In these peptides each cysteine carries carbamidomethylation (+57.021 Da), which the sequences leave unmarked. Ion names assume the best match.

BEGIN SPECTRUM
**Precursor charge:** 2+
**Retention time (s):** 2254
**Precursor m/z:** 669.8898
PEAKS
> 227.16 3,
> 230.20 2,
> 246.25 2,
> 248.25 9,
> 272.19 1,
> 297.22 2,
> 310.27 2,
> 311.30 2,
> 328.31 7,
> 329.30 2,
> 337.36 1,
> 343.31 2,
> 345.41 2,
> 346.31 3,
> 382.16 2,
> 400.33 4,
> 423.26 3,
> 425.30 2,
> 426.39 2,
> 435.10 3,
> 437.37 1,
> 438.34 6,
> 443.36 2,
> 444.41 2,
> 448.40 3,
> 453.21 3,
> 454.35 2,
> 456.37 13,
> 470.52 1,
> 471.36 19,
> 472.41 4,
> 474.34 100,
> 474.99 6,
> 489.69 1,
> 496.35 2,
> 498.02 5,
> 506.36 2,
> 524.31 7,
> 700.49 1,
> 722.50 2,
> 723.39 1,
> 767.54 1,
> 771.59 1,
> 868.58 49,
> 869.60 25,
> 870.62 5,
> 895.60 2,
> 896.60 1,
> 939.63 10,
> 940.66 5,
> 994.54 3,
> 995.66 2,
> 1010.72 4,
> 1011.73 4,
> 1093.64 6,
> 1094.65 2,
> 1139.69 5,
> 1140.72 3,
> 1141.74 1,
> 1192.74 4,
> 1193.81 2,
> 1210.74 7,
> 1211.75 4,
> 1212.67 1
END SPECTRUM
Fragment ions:
| m/z | ion |
|---|---|
| 246.25 | y2 +VK |
| 868.58 | y8 |
| 939.63 | y9 +A |
| 1010.72 | y10 +A |
| 1139.69 | y11 +E |
| 1210.74 | y12 +A |
| 400.33 | b4 |
| 471.36 | b5 +A |
| 994.54 | b10 |
| 1093.64 | b11 +V |
| 328.31 | y3-17 |
| 311.30 | b3-18 |
| 453.21 | b5-18 |
| 443.36 | a5 |
| 472.41 | b5 13C |
| 869.60 | y8 13C |
| 940.66 | y9 13C |
| 995.66 | b10 13C |
| 1094.65 | b11 13C |
| 1140.72 | y11 13C |
| 1211.75 | y12 13C |
Candidate peptides:
* KAEAAPAQQVVVK, very high, 99%
Mods: none; Precursor error: -1.2 ppm; Explained intensity: 43%; Cleavages seen: 7 of 12; Protein match: AgmX/PglI C-terminal domain-containing protein (Bd1476, Q6MMZ3); Protein positions: 251-263; Protein's organism: Bdellovibrio bacteriovorus; Observed mass: 1337.765 Da; Residues the ladder does not order: P6-V10, V12-K13

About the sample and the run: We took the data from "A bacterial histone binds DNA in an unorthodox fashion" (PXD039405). Recorded for this sample: organism: Bdellovibrio bacteriovorus; material: cells; extract: sucrose gradient top fraction (soluble cytosolic proteins); method: LTQ Orbitrap Velos, CID, 120 min stepped gradient. Digestion enzyme: trypsin. Fragmentation mode: CID. Expect fragment mass errors of up to 0.5 m/z.